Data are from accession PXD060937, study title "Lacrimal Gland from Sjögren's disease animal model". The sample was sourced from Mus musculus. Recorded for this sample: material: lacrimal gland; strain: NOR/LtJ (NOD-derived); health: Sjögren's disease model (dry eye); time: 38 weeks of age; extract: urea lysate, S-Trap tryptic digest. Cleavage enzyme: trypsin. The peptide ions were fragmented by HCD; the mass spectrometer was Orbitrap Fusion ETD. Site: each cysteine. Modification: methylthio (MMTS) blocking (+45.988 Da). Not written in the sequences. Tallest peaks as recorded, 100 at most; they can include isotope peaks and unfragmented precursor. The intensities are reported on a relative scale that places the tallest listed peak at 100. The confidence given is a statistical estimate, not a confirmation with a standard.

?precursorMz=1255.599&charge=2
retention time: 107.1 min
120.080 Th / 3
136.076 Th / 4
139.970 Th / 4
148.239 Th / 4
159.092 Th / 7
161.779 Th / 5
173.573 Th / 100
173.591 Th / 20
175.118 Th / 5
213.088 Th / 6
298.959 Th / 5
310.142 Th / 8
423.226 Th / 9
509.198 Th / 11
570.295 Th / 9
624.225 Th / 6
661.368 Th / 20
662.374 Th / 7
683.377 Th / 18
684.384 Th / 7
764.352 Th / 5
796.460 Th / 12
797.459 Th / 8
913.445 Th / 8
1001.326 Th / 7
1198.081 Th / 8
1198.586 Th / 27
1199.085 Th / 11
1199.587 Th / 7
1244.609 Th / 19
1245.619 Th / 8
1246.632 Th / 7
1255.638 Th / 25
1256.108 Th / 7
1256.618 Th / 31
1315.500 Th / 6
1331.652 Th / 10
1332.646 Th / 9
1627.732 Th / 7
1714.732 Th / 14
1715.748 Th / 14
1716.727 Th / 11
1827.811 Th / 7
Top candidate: DPPLFLISCFSPSFHDFPELR
ID confidence: high, 99%
Elemental formula: C118H168N26O31S2 | Intensity explained: 43% | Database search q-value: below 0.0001 | Protein match: Immunity-related GTPase family M protein 3 (Igtp, Q9DCE9) | Measured neutral mass: 2509.183 Da | Stretches of unproven order: C9-F10, P12-F14, H15-D16, F17-L20
Peak annotations:
m/z 175.118: y1
m/z 661.368: y5
m/z 913.445: y7
m/z 1244.609: y10
m/z 1331.652: y11
m/z 1627.732: y13
m/z 1714.732: y14
m/z 1827.811: y15
m/z 1198.081: y20 2+
m/z 213.088: b2
m/z 310.142: b3
m/z 423.226: b4
m/z 570.295: b5
m/z 683.377: b6
m/z 796.460: b7
m/z 120.080: Imm-F
m/z 662.374: y5 iso1
m/z 684.384: b6 iso1
m/z 797.459: b7 iso1
m/z 1245.619: y10 iso1
m/z 1246.632: y10 iso2
m/z 1332.646: y11 iso1
m/z 1715.748: y14 iso1